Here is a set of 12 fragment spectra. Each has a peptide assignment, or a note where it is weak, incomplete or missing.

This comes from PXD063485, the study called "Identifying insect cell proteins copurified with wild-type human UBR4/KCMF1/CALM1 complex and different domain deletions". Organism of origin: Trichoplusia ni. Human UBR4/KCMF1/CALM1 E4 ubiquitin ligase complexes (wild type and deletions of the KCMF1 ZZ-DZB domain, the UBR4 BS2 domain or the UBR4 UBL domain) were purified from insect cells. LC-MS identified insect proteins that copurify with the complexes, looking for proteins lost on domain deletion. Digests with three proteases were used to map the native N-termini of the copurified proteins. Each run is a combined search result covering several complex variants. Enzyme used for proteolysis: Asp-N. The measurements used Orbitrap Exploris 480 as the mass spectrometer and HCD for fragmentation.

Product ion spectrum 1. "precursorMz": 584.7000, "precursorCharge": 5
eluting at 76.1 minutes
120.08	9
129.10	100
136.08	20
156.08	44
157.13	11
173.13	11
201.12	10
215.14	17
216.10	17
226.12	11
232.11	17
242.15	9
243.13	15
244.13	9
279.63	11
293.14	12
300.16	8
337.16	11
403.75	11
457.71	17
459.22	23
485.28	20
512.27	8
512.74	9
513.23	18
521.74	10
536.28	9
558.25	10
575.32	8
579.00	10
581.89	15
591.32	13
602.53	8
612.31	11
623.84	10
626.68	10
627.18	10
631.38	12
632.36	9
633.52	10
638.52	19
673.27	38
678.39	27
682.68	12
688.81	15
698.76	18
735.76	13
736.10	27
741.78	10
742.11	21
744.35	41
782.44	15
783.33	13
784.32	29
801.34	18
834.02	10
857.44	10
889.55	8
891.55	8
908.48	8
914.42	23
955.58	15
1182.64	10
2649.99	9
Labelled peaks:
mz,ion
156.08,y(1)
293.14,y(2)
558.25,y(5)
279.63,y(5)++
673.27,y(6)
801.34,y(7)
914.42,y(8)
457.71,y(8)++
521.74,y(9)++
612.31,y(16)+++
244.13,b(2)
459.22,b(4)
337.16,b(6)++
744.35,b(7)
857.44,b(8)
626.68,b(17)+++
784.32,y(7)-NH3
513.23,y(9)-NH3++
226.12,b(2)-H2O
300.16,int(DAL)
First choice: DKSQVDALEVTHKLEALQIQN[+0.9840]GHAHH
Certainty: firm
From protein: Uncharacterized abhydrolase domain-containing protein DDB_G0269086-like (LOC113499605, A0A7E5W617)
Species: Trichoplusia ni

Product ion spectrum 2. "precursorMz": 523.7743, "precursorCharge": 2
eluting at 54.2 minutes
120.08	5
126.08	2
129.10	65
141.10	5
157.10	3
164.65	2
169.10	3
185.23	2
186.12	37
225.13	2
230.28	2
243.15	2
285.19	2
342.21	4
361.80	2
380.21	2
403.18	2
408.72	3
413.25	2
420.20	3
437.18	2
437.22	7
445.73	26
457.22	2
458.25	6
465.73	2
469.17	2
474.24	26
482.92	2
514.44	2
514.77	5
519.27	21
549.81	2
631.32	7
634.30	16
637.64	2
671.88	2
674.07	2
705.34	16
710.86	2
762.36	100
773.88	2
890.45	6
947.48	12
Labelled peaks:
mz,ion
705.34,y(5)
186.12,b(2)
243.15,b(3)
342.21,b(4)
169.10,b(2)-NH3
225.13,b(3)-H2O
514.77,parent-H2O++
First choice: KGGVWRNTE
Certainty: speculative

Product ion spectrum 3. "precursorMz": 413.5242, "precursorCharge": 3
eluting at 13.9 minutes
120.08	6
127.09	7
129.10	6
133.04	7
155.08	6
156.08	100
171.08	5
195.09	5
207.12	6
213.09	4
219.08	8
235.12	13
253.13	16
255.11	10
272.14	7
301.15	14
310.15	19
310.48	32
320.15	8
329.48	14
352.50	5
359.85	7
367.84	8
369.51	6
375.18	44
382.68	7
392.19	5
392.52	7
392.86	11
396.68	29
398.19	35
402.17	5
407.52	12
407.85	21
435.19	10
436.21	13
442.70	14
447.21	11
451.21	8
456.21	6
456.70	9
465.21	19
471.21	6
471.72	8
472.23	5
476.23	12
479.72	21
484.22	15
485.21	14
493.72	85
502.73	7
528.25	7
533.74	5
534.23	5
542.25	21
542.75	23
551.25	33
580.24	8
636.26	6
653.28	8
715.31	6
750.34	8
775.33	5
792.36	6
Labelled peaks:
mz,ion
156.08,y(1)
253.13,y(2)
310.15,y(3)
447.21,y(4)
484.22,y(8)++
375.18,y(9)+++
272.14,b(2)
476.23,b(4)
636.26,b(5)
792.36,b(6)
396.68,b(6)++
465.21,b(7)++
493.72,b(8)++
542.25,b(9)++
235.12,y(2)-H2O
255.11,b(2)-NH3
775.33,b(6)-NH3
456.21,b(7)-H2O++
456.70,b(7)-NH3++
485.21,b(8)-NH3++
533.74,b(9)-NH3++
407.52,parent-H2O+++
407.85,parent-NH3+++
127.09,int(GP-CO)
155.08,int(GP)
195.09,int(HG)
120.08,imm F
133.04,imm C(cam)
542.75,b(9)++ isotope
First choice: DRGFC[+57.0215]RHGPH
Certainty: firm
From protein: Cleavage and polyadenylation specificity factor subunit 4 (LOC113497864, A0A7E5VYL7)
Species: Trichoplusia ni

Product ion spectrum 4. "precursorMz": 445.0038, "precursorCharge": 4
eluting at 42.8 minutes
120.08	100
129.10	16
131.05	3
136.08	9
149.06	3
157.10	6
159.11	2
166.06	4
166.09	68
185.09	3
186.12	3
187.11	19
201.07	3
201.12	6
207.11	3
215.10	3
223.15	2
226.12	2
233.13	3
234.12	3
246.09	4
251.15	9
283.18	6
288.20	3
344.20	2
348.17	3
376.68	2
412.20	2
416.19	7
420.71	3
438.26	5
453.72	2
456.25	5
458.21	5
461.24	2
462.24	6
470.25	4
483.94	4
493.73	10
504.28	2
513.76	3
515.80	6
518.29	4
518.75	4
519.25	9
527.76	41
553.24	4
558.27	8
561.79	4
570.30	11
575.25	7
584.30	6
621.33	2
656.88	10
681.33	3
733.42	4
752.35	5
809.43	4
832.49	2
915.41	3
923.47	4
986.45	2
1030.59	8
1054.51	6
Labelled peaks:
mz,ion
288.20,y(2)
518.29,y(4)
733.42,y(6)
832.49,y(7)
1030.59,y(9)
515.80,y(9)++
344.20,y(9)+++
656.88,y(12)++
438.26,y(12)+++
483.94,y(13)+++
215.10,b(2)
233.13,b(4)++
187.11,a(2)
First choice: DVLHPGKPTVSKTEIR
Certainty: good
From protein: 40S ribosomal protein S24 (LOC113494829, A0A7E5VLP1)
Species: Trichoplusia ni

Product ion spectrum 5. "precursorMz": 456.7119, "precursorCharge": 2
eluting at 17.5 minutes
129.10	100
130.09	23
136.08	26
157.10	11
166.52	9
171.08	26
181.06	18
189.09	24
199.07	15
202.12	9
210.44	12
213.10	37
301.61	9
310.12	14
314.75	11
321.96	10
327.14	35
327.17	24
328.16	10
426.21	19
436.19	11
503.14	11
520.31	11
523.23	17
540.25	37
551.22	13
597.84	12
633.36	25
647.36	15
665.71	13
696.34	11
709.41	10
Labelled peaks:
mz,ion
213.10,y(2)
327.14,y(3)
426.21,y(4)
540.25,y(5)
696.34,y(7)
310.12,y(3)-NH3
523.23,y(5)-NH3
199.07,b(2)-H2O
189.09,a(2)
328.16,int(NVN)
First choice: ESGVNVNHG
Certainty: firm
From protein: Probable histone-binding protein Caf1 (LOC113509042, A0A7E5X604)
Species: Trichoplusia ni

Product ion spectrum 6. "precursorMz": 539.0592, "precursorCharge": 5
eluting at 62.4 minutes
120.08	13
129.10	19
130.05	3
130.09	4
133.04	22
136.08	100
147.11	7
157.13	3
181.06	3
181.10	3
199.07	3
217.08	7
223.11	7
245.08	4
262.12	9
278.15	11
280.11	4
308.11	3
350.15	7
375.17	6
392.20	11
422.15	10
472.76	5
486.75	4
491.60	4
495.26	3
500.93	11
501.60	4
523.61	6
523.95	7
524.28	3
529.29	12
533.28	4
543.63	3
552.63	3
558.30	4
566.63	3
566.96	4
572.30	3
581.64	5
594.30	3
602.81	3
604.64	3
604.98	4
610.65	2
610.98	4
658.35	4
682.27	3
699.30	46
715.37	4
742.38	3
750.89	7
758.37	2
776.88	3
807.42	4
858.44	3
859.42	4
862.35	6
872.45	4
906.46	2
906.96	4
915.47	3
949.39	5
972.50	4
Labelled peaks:
mz,ion
147.11,y(1)
278.15,y(2)
392.20,y(3)
699.30,y(5)
350.15,y(5)++
862.35,y(6)
949.39,y(7)
245.08,b(2)
758.37,b(6)
859.42,b(7)
972.50,b(8)
486.75,b(8)++
594.30,b(10)++
658.35,b(11)++
715.37,b(12)++
750.89,b(13)++
500.93,b(13)+++
807.42,b(14)++
581.64,b(15)+++
915.47,b(16)++
610.65,b(16)+++
129.10,y(1)-H2O
130.09,y(1)-NH3
375.17,y(3)-NH3
682.27,y(5)-NH3
742.38,b(13)-NH3++
906.46,b(16)-H2O++
906.96,b(16)-NH3++
217.08,a(2)
262.12,int(FN)
280.11,int(C[+57.0215]F-CO)
308.11,int(C[+57.0215]F)
422.15,int(C[+57.0215]FN)
120.08,imm F
133.04,imm C(cam)
136.08,imm Y
610.98,b(16)+++ isotope
First choice: DEKQKETIQSKNALESYC[+57.0215]FNMK
Certainty: firm

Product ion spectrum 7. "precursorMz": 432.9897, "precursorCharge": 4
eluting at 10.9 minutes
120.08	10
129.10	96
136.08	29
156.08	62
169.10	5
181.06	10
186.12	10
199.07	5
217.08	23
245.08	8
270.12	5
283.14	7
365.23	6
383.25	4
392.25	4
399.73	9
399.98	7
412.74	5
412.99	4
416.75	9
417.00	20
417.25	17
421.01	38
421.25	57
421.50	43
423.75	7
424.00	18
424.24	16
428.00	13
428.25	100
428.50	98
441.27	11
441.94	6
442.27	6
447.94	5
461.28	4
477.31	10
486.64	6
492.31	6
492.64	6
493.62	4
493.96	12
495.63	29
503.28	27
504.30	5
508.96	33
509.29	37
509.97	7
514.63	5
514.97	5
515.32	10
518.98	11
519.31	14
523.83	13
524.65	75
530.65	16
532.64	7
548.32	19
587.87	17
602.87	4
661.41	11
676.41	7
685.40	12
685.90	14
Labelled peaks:
mz,ion
461.28,y(4)
548.32,y(5)
676.41,y(6)
523.83,y(9)++
587.87,y(10)++
392.25,y(10)+++
661.41,y(11)++
441.27,y(11)+++
495.63,y(12)+++
245.08,b(2)
217.08,a(2)
120.08,imm F
136.08,imm Y
First choice: DEYFKKNKKSAKRS
Certainty: firm
From protein: Large ribosomal subunit protein eL6 (LOC113503104, A0A7E5WJ27)
Species: Trichoplusia ni

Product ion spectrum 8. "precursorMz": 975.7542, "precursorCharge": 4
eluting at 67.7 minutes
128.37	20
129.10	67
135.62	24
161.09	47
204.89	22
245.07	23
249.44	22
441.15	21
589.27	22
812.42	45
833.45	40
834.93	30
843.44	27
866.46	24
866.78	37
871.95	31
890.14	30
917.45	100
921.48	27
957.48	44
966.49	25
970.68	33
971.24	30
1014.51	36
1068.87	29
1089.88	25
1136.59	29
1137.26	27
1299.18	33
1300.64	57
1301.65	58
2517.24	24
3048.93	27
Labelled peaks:
mz,ion
161.09,y(2)
1300.64,y(13)
245.07,b(2)
917.45,b(8)
1014.51,b(9)
871.95,b(16)++
921.48,b(17)++
1299.18,b(25)++
866.46,b(25)+++
1301.65,y(13) isotope
First choice: DEKTESKVPEVATEAKVADDKLAAAPASEKEAVQAEAA as its M+3 isotope
Certainty: tentative

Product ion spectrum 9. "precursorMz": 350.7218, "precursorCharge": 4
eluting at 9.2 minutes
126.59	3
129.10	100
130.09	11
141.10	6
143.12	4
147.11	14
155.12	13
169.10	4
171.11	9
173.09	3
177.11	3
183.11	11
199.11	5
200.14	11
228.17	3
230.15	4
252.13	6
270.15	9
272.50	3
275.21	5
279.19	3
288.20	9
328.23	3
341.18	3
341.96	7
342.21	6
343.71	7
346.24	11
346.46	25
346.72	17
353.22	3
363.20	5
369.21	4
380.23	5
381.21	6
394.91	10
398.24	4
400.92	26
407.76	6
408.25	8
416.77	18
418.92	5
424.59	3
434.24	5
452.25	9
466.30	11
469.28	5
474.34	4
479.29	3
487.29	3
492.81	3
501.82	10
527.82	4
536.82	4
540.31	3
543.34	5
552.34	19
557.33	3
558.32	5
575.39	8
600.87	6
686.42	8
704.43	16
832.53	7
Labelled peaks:
mz,ion
147.11,y(1)
275.21,y(2)
346.24,y(3)
474.34,y(4)
575.39,y(5)
288.20,y(5)++
704.43,y(6)
832.53,y(7)
416.77,y(7)++
466.30,y(8)++
501.82,y(9)++
552.34,y(10)++
600.87,y(11)++
400.92,y(11)+++
424.59,y(12)+++
200.14,b(2)
398.24,b(4)
469.28,b(5)
527.82,b(10)++
129.10,y(1)-H2O
130.09,y(1)-NH3
328.23,y(3)-H2O
279.19,y(5)-H2O++
686.42,y(6)-H2O
343.71,y(6)-H2O++
407.76,y(7)-H2O++
408.25,y(7)-NH3++
492.81,y(9)-H2O++
543.34,y(10)-H2O++
183.11,b(2)-NH3
380.23,b(4)-H2O
381.21,b(4)-NH3
452.25,b(5)-NH3
346.46,parent-NH3++++
141.10,int(AP-CO)
143.12,int(AV-CO)
169.10,int(AP)
171.11,int(AV)
173.09,int(TA)
199.11,int(PT)
228.17,int(VK)
230.15,int(TK)
252.13,int(APT-H2O)
270.15,int(APT)
341.18,int(APTA)
369.21,int(PTAV)
487.29,int(KETK)
346.72,parent-NH3++++ isotope
First choice: KAPTAVKETKAKK
Certainty: firm
From protein: 60S ribosomal protein L13 (LOC113497028, A0A7E5VV98)
Species: Trichoplusia ni

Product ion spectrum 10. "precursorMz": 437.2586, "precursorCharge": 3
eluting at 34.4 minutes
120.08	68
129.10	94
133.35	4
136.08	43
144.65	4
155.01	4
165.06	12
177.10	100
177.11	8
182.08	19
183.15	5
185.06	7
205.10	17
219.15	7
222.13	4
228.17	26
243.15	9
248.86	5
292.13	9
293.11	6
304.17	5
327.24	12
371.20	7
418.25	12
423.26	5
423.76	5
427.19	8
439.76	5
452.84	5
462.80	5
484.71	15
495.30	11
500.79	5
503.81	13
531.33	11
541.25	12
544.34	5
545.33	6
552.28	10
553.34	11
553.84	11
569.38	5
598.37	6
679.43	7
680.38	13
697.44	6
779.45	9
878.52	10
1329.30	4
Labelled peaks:
mz,ion
182.08,y(1)
552.28,y(4)
680.38,y(5)
779.45,y(6)
878.52,y(7)
439.76,y(7)++
503.81,y(8)++
553.34,y(9)++
418.25,y(10)+++
205.10,b(2)
304.17,b(3)
531.33,b(5)
292.13,y(2)-H2O
293.11,y(2)-NH3
495.30,y(8)-NH3++
177.10,a(2)
228.17,int(VK)
243.15,int(KN)
327.24,int(VKV)
371.20,int(NKQ)
120.08,imm F
136.08,imm Y
553.84,y(9)++ isotope
First choice: GFVKVVKNKQY
Certainty: firm
From protein: Large ribosomal subunit protein uL18 (LOC113492511, A0A7E5VBX4)
Species: Trichoplusia ni

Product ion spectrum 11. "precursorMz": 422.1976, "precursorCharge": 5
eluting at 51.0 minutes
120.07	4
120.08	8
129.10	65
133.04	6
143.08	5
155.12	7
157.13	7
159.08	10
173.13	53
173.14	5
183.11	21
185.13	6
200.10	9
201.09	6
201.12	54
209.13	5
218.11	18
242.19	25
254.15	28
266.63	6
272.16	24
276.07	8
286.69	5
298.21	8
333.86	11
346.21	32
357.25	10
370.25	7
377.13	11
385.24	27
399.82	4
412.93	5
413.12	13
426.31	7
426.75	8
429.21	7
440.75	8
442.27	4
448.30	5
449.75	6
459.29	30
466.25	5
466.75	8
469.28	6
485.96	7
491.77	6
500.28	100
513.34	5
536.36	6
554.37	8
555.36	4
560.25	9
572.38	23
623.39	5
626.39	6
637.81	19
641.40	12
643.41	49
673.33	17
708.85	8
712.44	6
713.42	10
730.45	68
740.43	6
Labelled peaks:
mz,ion
120.07,y(1)
500.28,y(8)++
333.86,y(8)+++
637.81,y(10)++
673.33,y(11)++
708.85,y(12)++
429.21,b(4)
560.25,b(5)
491.77,y(8)-NH3++
159.08,a(2)
133.04,imm C(cam)
First choice: DAKNMMAAC[+57.0215]DPRHGRYLT
Certainty: good

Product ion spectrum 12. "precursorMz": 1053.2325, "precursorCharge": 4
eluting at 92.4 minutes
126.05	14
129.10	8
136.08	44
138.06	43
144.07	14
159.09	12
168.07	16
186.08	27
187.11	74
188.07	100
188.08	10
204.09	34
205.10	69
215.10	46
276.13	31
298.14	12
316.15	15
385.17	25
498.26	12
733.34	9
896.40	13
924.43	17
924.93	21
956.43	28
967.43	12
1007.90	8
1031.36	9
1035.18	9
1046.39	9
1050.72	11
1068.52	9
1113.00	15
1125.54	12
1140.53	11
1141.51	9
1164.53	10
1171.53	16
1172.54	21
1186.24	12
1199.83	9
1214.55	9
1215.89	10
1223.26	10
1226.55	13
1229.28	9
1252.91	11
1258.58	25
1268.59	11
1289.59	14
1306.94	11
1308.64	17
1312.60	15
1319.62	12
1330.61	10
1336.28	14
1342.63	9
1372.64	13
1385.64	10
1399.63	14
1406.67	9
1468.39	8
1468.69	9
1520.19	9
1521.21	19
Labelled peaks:
mz,ion
205.10,y(1)
276.13,y(2)
1171.53,y(9)
1113.00,y(18)++
215.10,b(2)
316.15,b(3)
1068.52,b(10)
1268.59,b(12)
1520.19,b(28)++
1172.54,b(32)+++
298.14,b(3)-H2O
385.17,b(4)-H2O
498.26,b(5)-H2O
187.11,a(2)
733.34,int(PQHNQQ)
136.08,imm Y
159.09,imm W
First choice: DVTSLANVMHAETASQQTTPQHNN[+0.9840]GYLEPQHNQQYAW
Certainty: fair
Not ruled out: DVTSLANVMHAETASQQTTPQHN[+0.9840]NGYLEPQHNQQYAW - speculative
Localization is not certain.
From protein: Protein transport protein sec16 (LOC113494061, A0A7E5VI51)
Species: Trichoplusia ni